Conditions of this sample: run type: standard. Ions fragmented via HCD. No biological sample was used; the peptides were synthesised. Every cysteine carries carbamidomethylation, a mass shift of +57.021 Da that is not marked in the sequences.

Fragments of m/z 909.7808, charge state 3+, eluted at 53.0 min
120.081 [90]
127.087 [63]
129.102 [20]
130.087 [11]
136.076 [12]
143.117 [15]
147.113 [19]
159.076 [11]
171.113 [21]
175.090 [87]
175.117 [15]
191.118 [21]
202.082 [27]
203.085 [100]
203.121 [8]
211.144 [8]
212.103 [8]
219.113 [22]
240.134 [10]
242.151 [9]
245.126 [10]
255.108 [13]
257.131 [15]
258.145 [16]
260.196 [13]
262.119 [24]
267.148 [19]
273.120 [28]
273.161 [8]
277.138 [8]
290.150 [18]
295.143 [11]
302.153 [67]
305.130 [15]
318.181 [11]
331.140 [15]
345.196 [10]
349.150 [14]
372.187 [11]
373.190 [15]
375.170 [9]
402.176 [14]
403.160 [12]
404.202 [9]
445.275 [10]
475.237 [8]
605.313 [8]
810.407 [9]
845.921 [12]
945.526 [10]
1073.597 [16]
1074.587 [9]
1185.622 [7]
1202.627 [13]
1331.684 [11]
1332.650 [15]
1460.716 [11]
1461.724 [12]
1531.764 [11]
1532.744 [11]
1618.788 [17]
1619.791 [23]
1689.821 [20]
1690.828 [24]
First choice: AMVAFFNSAVASAEEEQARLCGQLK [confident, 99%]
Modified residues: only the fixed ones
Formula: C117H187N33O38S2
Precursor error: +1.8 ppm
Assigned peaks:
120.081 [90] "immonium F"
127.087 [63] "?"
129.102 [20] "y(1)-H2O"
130.087 [11] "y(1)-NH3"
136.076 [12] "?"
143.117 [15] "VA-CO internal"
147.113 [19] "y(1)"
159.076 [11] "SA internal"
171.113 [21] "VA internal"
175.090 [87] "a(2)"
175.117 [15] "?"
191.118 [21] "AF-CO internal"
202.082 [27] "NS internal"
203.085 [100] "b(2)"
203.121 [8] "?"
211.144 [8] "?"
212.103 [8] "?"
219.113 [22] "AF internal"
240.134 [10] "SAV-H2O internal"
242.151 [9] "QL internal"
245.126 [10] "?"
255.108 [13] "NSA-H2O internal"
257.131 [15] "?"
258.145 [16] "SAV internal"
260.196 [13] "y(2)"
262.119 [24] "FN internal"
267.148 [19] "FF-CO internal"
273.120 [28] "NSA internal"
273.161 [8] "?"
277.138 [8] "?"
290.150 [18] "?"
295.143 [11] "FF internal"
302.153 [67] "b(3)"
305.130 [15] "?"
318.181 [11] "VAF internal"
331.140 [15] "FNS-H2O internal"
345.196 [10] "a(4)"
349.150 [14] "FNS internal"
372.187 [11] "NSAV internal"
373.190 [15] "b(4)"
375.170 [9] "?"
402.176 [14] "?"
403.160 [12] "?"
404.202 [9] "?"
445.275 [10] "y(4)"
475.237 [8] "?"
605.313 [8] "y(5)"
810.407 [9] "?"
845.921 [12] "?"
945.526 [10] "y(8)"
1073.597 [16] "y(9)"
1074.587 [9] "?"
1185.622 [7] "y(10)-NH3"
1202.627 [13] "y(10)"
1331.684 [11] "y(11)"
1332.650 [15] "?"
1460.716 [11] "y(12)"
1461.724 [12] "y(12) isotope"
1531.764 [11] "y(13)"
1532.744 [11] "?"
1618.788 [17] "y(14)"
1619.791 [23] "y(14) isotope"
1689.821 [20] "y(15)"
1690.828 [24] "y(15) isotope"